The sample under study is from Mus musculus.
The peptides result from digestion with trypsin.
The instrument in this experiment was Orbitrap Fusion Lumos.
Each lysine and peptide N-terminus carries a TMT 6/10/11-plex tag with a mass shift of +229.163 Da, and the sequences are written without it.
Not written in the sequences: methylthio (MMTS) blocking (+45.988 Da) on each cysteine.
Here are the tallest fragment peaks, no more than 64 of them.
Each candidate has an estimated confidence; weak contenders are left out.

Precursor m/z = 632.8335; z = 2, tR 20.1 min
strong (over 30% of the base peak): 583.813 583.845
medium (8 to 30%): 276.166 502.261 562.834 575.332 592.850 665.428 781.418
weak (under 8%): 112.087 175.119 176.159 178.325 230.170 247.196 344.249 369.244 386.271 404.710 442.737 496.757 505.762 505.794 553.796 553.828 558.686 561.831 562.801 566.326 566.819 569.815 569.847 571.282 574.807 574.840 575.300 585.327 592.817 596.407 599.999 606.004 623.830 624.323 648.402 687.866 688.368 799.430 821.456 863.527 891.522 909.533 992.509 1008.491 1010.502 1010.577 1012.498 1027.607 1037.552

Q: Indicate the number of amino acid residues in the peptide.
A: Residue count: 8.

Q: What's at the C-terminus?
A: Arginine, symbol R.

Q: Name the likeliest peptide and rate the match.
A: RPLS(+79.97)PETR (very strong, 99%)

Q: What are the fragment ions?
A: precursor-H3PO4++ at 583.845; y2 at 276.166; y4 at 502.261; b4-H3PO4 at 665.428; y7-H3PO4 at 781.418; b1 at 386.271; y1 at 175.119; intact tag at 230.170; b6-H3PO4 at 891.522; imm. R-NH3 at 112.087; precursor-NH3++ at 624.323; b3 at 596.407; precursor-H2O++ at 623.830; y5-H3PO4 at 571.282

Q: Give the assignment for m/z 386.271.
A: Peak m/z 386.271 -> b1: the first residue (R), charge 1+.

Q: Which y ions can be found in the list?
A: y1, y2 and y4.

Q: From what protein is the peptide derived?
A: Rho GTPase-activating protein 23 (Arhgap23, Q69ZH9), residues 1385 to 1392.